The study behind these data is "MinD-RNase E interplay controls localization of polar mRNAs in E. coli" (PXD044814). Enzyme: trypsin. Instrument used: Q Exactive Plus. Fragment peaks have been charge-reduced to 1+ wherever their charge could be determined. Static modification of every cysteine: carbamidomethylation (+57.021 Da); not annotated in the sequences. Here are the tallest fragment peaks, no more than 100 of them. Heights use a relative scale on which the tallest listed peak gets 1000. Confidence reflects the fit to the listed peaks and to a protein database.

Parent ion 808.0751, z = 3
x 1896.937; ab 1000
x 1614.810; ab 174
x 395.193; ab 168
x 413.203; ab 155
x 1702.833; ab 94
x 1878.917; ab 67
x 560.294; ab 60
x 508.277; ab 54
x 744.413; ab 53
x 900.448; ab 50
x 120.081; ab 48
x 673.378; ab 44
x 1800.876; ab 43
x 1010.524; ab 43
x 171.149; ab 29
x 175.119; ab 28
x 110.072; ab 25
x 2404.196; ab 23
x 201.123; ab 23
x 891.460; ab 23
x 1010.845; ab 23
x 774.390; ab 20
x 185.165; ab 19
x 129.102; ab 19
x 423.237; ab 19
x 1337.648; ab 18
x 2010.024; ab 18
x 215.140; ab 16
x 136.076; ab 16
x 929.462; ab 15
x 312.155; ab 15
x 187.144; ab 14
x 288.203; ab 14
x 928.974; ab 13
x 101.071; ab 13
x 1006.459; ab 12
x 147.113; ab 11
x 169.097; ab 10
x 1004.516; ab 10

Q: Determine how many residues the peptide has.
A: Residues: 22.

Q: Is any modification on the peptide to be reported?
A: Yes. Reportable: cyclisation to pyroglutamate on the N-terminus.

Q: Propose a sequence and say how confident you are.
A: (pyro)-QSITLPPHLDTGSSNFALHTFR (confidence 99%)

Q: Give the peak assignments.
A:
101.071 → imm(Q)
110.072 → imm(H)
120.081 → imm(F)
175.119 → y(1)
187.144 → internal IT-CO
201.123 → internal SI
215.140 → internal IT
312.155 → b(3)
395.193 → b(4)-H2O
413.203 → b(4)
423.237 → y(3)
508.277 → b(5)-H2O
560.294 → y(4)
673.378 → y(5)
744.413 → y(6)
774.390 → y(14)-H2O²⁺
900.448 → y(16)²⁺
1337.648 → y(12)
1702.833 → y(15)
1878.917 → y(17)-H2O
1896.937 → y(17)
2010.024 → y(18)

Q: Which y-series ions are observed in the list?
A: y1, y3, y4, y5, y6, y12, y15, y16, y17 and y18.